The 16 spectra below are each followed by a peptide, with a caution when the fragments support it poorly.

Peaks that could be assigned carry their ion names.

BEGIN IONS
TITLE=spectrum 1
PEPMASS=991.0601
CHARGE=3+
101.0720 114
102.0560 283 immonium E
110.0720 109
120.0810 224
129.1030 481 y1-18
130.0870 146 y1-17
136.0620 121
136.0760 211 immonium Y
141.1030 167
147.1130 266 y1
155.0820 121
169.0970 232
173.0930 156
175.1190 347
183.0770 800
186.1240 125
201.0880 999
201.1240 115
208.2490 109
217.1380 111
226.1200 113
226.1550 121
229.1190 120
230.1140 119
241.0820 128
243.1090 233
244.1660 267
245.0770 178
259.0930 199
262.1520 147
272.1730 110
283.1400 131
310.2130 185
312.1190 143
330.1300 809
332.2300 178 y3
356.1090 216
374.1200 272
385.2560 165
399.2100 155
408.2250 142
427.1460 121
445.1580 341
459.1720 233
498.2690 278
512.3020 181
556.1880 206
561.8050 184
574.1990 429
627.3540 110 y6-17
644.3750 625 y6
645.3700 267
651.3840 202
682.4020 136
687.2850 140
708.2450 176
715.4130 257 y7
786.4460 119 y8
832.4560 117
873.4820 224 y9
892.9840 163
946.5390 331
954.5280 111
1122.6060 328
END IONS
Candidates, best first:
1. S[+79.9663]AEEDLIDYS[+79.9663]DDELNNDSAAPTNGKK: 30%
2. S[+79.9663]AEEDLIDY[+79.9663]SDDELNNDSAAPTNGKK: 20%
3. another sequence or form: 50%

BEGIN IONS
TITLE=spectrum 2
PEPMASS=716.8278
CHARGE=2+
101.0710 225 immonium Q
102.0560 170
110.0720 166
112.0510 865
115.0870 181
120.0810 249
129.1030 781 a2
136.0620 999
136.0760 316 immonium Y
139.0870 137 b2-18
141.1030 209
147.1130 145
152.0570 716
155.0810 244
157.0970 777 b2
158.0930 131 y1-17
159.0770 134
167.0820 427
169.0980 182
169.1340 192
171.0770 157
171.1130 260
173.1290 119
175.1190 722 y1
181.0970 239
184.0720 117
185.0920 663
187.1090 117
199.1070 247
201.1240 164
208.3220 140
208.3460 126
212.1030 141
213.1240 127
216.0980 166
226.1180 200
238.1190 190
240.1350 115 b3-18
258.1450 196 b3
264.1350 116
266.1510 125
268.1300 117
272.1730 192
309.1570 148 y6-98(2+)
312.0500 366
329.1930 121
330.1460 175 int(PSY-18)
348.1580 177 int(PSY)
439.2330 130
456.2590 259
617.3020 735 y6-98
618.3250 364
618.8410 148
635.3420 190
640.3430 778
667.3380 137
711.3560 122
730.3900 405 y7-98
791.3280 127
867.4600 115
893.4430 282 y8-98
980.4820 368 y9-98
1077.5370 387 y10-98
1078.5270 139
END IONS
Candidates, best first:
1. GVTPSYLGS[+79.9663]QTSR: 55%
2. GVTPSYLGSQTS[+79.9663]R: 30%
3. GVTPSYLGSQT[+79.9663]SR: 10%
Protein: MARVEL domain-containing protein (NCU09527, Q7S0I2)

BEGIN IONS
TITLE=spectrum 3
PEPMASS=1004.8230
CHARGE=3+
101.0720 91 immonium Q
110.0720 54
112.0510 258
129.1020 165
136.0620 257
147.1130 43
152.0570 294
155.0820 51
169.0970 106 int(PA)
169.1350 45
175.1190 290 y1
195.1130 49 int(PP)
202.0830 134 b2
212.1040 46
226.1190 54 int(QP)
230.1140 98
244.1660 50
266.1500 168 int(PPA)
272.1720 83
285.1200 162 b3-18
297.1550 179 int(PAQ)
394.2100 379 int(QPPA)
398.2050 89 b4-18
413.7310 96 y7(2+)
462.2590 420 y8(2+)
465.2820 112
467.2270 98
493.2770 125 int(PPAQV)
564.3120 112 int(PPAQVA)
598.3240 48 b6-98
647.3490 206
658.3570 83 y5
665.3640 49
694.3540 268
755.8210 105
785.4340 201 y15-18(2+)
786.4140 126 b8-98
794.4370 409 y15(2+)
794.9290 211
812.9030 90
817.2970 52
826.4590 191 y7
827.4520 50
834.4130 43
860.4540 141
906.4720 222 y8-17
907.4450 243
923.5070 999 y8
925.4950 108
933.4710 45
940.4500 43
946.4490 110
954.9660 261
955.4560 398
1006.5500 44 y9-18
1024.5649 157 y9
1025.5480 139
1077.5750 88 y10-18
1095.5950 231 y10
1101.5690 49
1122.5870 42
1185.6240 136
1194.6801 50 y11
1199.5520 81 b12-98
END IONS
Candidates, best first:
1. NSTLS[+79.9663]ITSNANNQPPAQVATPPAQQQVR: 35%
2. NST[+79.9663]LSITSNANNQPPAQVATPPAQQQVR: 30%
3. NSTLSIT[+79.9663]SNANNQPPAQVATPPAQQQVR: 10%
4. NSTLSITS[+79.9663]NANNQPPAQVATPPAQQQVR: 10%
5. another sequence or form: 15%
Protein: Nitrogen catabolic enzyme regulatory protein (nit-2, P19212)

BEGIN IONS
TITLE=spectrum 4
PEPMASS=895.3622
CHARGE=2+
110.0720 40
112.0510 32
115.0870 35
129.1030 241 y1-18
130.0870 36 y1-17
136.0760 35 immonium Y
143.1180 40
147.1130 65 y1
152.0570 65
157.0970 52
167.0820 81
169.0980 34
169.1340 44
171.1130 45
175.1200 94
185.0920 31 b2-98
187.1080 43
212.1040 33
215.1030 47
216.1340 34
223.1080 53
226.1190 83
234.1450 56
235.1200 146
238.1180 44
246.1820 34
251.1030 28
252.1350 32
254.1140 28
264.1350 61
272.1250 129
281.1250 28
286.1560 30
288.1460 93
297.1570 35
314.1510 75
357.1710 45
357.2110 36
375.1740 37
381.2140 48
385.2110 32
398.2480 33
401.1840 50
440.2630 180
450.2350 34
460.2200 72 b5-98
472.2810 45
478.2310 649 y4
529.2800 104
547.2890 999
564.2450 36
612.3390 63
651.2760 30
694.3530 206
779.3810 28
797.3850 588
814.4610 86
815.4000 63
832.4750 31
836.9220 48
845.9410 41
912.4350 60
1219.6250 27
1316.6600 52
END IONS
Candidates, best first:
1. T[+79.9663]TGFALVYDS[+79.9663]PEAMK: 55%
2. TT[+79.9663]GFALVYDS[+79.9663]PEAMK: 35%
Protein: 40S ribosomal protein S24 (NCU07182, Q1K5V9)

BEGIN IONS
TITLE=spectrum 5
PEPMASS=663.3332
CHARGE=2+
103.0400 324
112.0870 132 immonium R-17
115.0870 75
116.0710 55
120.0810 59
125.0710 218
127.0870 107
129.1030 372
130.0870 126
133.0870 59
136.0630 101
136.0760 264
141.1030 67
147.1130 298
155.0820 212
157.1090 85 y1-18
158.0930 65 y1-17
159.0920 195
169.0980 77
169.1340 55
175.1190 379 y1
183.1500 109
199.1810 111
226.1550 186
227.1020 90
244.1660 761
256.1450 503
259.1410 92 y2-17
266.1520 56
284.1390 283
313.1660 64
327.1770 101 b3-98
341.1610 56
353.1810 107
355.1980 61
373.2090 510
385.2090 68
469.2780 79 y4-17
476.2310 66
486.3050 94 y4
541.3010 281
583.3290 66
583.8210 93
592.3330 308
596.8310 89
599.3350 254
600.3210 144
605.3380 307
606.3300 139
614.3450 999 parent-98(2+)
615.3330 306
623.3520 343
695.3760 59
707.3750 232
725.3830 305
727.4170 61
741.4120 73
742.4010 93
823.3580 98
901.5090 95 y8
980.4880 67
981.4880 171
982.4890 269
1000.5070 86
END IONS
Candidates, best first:
1. RST[+79.9663]SSQLPITR: 45%
2. RS[+79.9663]TSSQLPITR: 40%
3. another sequence or form: 15%
Protein: RNA binding protein (NCU00556, Q7SF93)

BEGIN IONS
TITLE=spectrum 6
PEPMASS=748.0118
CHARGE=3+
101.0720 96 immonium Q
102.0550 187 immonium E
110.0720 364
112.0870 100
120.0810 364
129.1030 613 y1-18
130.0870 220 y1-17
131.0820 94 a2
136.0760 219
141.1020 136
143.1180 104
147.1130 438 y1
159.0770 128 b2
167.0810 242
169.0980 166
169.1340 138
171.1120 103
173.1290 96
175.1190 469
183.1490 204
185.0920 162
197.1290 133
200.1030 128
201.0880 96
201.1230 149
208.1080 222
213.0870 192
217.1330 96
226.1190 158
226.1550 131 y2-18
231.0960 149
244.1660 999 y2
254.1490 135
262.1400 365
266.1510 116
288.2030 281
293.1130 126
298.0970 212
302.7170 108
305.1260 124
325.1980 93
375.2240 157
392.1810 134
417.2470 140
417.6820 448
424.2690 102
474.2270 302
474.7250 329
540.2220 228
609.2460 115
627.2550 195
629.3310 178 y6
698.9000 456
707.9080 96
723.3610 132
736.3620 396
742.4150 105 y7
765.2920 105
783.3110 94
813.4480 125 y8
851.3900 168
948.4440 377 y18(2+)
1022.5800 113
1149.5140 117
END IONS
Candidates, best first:
1. SASTESSAEVGLT[+79.9663]EALAQADPK: 50%
2. SASTES[+79.9663]SAEVGLTEALAQADPK: 10%
3. SAS[+79.9663]TESSAEVGLTEALAQADPK: 10%
4. SAST[+79.9663]ESSAEVGLTEALAQADPK: 5%
5. another sequence or form: 25%

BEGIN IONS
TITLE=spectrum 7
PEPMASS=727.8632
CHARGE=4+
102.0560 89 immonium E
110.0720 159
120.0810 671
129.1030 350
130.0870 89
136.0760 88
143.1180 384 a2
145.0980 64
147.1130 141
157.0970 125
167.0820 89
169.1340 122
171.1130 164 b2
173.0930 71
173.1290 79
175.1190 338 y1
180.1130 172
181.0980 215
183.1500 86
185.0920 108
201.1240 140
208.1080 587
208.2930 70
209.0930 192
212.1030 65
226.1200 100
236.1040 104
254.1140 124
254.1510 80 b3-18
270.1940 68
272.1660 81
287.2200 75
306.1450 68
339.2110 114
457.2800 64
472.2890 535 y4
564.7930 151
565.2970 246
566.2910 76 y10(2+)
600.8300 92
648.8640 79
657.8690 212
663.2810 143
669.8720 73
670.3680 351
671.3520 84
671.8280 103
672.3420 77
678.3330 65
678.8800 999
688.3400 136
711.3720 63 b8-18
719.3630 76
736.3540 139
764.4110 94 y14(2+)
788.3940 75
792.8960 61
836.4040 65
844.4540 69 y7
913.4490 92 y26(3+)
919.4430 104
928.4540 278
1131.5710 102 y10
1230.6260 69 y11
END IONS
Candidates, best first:
1. GLTAADSLVSGLES[+79.9663]PSIVTADKEDPLSR: 50%
2. GLTAADS[+79.9663]LVSGLESPSIVTADKEDPLSR: 20%
3. GLTAADSLVS[+79.9663]GLESPSIVTADKEDPLSR: 15%
4. GLT[+79.9663]AADSLVSGLESPSIVTADKEDPLSR: 5%
Protein: histidine kinase (os-1, Q1K908)

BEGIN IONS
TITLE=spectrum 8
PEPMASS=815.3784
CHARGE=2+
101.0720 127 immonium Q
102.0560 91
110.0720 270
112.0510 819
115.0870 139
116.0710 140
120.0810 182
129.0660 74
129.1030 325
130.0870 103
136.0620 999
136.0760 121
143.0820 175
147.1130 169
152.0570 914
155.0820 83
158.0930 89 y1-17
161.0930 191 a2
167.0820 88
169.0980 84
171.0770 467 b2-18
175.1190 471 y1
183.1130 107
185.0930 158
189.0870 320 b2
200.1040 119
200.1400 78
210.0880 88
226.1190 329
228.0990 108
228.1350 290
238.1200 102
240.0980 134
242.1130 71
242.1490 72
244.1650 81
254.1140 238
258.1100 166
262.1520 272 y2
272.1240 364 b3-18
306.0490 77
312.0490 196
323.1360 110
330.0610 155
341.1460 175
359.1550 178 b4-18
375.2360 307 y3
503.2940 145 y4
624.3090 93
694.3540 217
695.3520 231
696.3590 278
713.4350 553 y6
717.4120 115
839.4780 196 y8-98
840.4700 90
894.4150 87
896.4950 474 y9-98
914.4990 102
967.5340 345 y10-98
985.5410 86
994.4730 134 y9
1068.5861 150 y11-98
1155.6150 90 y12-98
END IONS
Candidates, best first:
1. STTSSTAGGS[+79.9663]PLQLSR: 99%
PTMs: phosphorylation on S10 | Error: +1.0 ppm | Protein: Homeobox domain-containing protein (NCU03266, Q7SEG2) | Order not shown by the fragments: S1-T2, T3-A7, G8-S10, P11-L12

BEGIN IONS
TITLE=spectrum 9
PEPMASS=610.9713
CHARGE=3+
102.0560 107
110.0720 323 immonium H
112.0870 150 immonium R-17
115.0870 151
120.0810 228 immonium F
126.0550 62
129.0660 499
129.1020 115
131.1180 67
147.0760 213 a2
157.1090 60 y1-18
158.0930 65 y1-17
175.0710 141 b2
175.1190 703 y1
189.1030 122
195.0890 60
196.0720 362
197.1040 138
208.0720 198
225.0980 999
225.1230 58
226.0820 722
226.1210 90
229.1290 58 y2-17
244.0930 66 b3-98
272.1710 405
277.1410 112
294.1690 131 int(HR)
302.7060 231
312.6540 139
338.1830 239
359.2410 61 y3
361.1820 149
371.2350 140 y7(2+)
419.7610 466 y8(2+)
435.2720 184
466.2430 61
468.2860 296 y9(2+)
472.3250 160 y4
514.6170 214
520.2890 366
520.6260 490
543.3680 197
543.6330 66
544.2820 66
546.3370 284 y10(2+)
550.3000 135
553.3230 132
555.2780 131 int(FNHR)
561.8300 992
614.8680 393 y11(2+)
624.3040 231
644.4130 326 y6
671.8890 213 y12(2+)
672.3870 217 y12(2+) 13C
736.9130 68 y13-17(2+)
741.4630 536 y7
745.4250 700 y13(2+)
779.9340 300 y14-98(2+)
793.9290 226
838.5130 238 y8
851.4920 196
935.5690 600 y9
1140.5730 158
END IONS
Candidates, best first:
1. SSS[+79.9663]FNHRPPPTALLAR: 98%
PTMs: phosphorylation on S3 | Error: -0.9 ppm | Protein: Nuclear elongation and deformation protein 1 (NCU03137, Q7SDV3) | Order not shown by the fragments: T11-A12, L14-A15

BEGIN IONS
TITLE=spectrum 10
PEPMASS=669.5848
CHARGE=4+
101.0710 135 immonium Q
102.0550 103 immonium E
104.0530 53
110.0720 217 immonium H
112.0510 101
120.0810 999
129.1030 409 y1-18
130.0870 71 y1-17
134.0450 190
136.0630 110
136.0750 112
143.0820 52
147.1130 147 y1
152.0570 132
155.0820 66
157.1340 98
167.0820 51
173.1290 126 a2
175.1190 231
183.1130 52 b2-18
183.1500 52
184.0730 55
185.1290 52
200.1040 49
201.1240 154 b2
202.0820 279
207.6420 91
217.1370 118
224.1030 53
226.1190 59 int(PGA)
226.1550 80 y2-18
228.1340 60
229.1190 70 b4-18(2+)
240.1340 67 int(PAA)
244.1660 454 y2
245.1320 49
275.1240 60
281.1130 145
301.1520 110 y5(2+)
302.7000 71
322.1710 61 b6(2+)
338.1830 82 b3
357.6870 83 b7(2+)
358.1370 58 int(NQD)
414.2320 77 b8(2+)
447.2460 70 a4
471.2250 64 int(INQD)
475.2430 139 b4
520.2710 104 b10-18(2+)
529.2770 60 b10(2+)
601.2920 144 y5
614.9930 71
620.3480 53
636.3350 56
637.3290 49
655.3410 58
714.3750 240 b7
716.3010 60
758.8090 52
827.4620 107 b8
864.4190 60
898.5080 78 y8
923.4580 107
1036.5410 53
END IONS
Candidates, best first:
1. SLHHPAAIETVTS[+79.9663]PGAQALINQDPK: 60%
2. SLHHPAAIETVT[+79.9663]SPGAQALINQDPK: 15%
3. SLHHPAAIET[+79.9663]VTSPGAQALINQDPK: 10%
Protein: Cation-transporting ATPase 4 (NCU04898, Q7S1D7)

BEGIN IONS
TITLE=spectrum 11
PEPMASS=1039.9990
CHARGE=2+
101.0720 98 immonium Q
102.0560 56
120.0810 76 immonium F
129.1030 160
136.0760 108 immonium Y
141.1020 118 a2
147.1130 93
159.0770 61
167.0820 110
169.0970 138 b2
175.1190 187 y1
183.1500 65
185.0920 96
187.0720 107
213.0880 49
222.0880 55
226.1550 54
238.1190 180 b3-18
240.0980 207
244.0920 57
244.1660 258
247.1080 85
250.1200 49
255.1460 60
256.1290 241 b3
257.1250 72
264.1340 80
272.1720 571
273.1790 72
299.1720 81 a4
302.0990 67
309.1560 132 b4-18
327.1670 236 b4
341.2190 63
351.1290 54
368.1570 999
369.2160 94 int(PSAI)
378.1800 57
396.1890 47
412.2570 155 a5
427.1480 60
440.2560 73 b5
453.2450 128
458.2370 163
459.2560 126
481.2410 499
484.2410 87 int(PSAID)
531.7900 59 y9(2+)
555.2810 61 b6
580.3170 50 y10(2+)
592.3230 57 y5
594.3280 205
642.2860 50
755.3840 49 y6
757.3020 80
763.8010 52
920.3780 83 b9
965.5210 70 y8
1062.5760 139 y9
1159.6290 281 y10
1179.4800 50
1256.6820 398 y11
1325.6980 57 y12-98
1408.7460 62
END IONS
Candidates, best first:
1. APSAIDTS[+79.9663]PPPPIYAQFAR: 95%
PTMs: phosphorylation on S8 | Error: -1.9 ppm | Protein: Formin GTPase-binding domain-containing protein (NCU05987, Q7S209) | Order not shown by the fragments: A1-P2, T7-S8, P12-I13, A15-A18

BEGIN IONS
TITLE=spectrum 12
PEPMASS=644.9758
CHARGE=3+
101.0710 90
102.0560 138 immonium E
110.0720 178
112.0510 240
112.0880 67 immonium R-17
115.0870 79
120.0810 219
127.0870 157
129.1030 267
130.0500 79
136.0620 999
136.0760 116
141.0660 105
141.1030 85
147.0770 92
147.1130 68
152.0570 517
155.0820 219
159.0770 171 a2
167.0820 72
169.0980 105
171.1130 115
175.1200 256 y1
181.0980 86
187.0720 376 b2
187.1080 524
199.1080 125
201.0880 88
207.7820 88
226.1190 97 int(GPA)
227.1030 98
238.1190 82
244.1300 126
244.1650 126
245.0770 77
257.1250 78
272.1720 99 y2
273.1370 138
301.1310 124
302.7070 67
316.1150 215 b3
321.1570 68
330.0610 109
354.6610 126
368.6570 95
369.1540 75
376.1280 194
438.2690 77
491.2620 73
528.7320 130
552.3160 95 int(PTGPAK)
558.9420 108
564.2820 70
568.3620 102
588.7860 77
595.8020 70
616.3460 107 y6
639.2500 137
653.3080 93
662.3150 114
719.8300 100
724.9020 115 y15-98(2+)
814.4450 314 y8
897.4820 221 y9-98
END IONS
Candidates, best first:
1. ADEAPTGPAKT[+79.9663]PTGSSLPR: 85%
2. another sequence or form: 15%
PTMs: phosphorylation on T11 | Error: +3.4 ppm | Protein: VPS9 domain-containing protein (NCU06435, U9W2R8) | Order not shown by the fragments: A1-D2, A4-T11, P12-T13, G14-L17

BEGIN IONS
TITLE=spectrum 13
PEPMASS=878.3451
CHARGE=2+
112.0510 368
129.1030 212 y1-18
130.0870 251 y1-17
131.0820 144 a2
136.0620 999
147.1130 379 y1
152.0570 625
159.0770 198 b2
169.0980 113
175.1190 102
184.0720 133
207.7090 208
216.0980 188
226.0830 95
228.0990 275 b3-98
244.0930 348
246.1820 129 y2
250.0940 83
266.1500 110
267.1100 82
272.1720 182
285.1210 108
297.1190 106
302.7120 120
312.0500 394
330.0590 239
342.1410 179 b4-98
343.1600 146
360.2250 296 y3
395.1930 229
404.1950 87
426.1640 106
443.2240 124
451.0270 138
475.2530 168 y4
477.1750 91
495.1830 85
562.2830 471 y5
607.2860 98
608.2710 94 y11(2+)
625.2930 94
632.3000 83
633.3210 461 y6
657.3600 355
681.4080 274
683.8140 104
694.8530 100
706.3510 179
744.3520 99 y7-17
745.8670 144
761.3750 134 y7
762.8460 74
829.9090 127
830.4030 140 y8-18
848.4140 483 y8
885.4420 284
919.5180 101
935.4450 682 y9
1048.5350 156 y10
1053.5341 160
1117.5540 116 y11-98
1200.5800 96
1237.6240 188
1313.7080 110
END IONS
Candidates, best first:
1. SAS[+79.9663]NTS[+79.9663]LSSQASDNVK: 70%
2. SAS[+79.9663]NT[+79.9663]SLSSQASDNVK: 15%
3. SASNT[+79.9663]S[+79.9663]LSSQASDNVK: 10%
Protein: Delta-12 fatty acid desaturase (ods, Q7S463)

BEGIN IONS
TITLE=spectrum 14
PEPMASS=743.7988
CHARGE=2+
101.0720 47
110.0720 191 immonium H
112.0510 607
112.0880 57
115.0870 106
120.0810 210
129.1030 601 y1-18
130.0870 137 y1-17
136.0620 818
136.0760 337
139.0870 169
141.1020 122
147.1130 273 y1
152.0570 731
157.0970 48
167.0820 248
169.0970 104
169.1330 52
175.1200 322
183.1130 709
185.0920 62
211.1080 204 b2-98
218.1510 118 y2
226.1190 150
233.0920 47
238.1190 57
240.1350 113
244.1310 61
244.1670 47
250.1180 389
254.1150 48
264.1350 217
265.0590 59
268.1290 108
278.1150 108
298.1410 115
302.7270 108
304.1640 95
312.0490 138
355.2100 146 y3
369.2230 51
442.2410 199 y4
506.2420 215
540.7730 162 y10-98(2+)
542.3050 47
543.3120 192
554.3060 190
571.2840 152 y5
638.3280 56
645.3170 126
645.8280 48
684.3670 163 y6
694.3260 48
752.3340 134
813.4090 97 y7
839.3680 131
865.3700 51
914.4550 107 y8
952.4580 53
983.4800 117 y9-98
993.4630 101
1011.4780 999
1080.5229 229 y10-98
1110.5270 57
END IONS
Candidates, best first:
1. [+42.0106]-S[+79.9663]VPS[+79.9663]TEIESHAK: 95%
PTMs: acetylation on the N-terminus, phosphorylation on S1 and phosphorylation on S4 | Error: +2.7 ppm | Protein: L-lactate dehydrogenase (tca-17, Q7SES6) | Order not shown by the fragments: S1-S4

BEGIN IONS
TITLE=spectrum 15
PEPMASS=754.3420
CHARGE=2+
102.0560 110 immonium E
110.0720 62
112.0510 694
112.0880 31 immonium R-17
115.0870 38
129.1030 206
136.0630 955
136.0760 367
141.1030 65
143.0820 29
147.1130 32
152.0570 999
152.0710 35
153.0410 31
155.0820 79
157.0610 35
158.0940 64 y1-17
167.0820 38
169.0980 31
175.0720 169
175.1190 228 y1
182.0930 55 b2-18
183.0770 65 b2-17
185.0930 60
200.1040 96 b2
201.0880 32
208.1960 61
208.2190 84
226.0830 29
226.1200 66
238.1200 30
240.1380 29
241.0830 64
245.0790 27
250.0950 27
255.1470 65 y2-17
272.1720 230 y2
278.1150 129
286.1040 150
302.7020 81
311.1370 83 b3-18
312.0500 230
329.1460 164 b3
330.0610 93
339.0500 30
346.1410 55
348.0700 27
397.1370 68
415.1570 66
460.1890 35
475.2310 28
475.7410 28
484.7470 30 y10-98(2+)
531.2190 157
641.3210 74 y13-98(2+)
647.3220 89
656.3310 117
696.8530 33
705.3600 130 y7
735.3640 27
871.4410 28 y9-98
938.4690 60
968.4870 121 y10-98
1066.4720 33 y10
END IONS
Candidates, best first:
1. QAELPPS[+79.9663]ASTSSPR: 50%
2. QAELPPSASTSS[+79.9663]PR: 30%
3. QAELPPSAS[+79.9663]TSSPR: 10%
4. QAELPPSASTS[+79.9663]SPR: 5%
Protein: histidine kinase (NCU02057, V5IQ32)

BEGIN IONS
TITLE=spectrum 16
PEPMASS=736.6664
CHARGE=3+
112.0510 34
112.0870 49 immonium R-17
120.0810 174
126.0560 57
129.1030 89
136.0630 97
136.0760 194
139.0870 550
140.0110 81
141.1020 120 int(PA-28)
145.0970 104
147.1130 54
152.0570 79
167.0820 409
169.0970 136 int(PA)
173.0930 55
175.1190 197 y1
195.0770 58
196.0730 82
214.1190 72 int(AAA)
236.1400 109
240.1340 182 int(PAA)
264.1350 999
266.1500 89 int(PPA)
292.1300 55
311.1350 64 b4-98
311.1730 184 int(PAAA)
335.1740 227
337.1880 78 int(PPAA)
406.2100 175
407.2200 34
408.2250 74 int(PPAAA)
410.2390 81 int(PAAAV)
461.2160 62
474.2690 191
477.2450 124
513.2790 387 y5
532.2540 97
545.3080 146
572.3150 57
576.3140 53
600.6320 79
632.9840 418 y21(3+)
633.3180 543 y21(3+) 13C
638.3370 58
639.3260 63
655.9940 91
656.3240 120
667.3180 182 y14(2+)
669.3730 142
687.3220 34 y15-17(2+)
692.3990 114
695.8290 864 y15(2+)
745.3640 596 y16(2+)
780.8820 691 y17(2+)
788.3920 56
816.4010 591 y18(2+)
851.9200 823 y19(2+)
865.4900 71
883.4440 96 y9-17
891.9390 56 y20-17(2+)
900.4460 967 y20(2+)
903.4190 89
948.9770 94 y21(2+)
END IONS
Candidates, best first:
1. GSS[+79.9663]PPAAAVGGSSAMGSSRPPSGR: 65%
2. GS[+79.9663]SPPAAAVGGSSAMGSSRPPSGR: 20%
Protein: tRNA-splicing endonuclease (NCU02036, Q1K916)

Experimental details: Organism: Neurospora crassa. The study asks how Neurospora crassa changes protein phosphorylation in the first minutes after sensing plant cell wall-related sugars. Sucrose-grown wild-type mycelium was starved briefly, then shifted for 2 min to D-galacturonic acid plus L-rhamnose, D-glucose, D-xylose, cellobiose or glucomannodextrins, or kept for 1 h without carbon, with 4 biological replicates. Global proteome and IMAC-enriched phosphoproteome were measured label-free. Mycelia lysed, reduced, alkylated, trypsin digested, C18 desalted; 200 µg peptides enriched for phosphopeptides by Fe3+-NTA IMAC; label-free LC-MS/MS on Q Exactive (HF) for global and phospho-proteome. The digestion used trypsin.